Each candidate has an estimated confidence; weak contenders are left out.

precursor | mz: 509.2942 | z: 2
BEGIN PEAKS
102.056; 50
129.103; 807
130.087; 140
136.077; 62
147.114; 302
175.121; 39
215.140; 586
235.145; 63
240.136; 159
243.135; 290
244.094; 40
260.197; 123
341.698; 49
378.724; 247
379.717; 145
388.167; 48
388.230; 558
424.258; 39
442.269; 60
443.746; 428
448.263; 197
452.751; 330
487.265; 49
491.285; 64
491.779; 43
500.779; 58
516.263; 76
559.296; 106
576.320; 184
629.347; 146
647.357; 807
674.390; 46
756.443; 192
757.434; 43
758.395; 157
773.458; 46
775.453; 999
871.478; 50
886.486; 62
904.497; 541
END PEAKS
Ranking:
- IEKAQGMLK, near certain, 99%
Mods: none
Molecular formula: C44H80N12O13S
Theoretical neutral mass: 1016.5689 Da
Precursor error: +4.9 ppm
Bonds covered: 7 of 8
Protein match: Fructose-1,6-bisphosphate aldolase/phosphatase (fbp, A0A1M6EZI1)
Specificity: one end was not made by the enzyme
Residues whose order the peaks leave open: G6-M7
Fragment ions: 775.45 (y(7)), 129.10 (y(1)-H2O), 647.36 (y(6)), 215.14 (a(2)), 388.23 (y(7)^2), 904.50 (y(8)), 443.75 (y(8)-H2O^2), 452.75 (y(8)^2), 147.11 (y(1)), 243.14 (b(2)), 448.26 (y(4)), 576.32 (y(5)), 758.40 (b(7)), 379.72 (y(7)-NH3^2), 130.09 (y(1)-NH3), 260.20 (y(2)), 559.30 (y(5)-NH3), 886.49 (y(8)-H2O), 442.27 (b(4)), 500.78 (parent-NH3^2), 102.06 (immonium E), 871.48 (b(8)), 388.17 (int AQGM), 424.26 (b(4)-H2O)

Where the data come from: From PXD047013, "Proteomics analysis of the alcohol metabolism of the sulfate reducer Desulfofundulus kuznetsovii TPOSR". Taxon: Desulfofundulus sp. TPOSR. The sample: strain: TPOSR (DSM 110707); genome: GCF_011393055.1; material: cells; treatment: methanol (20 mM) as electron donor; time: mid-exponential phase. enzyme=trypsin. Acquisition: HCD on Orbitrap Exploris 480.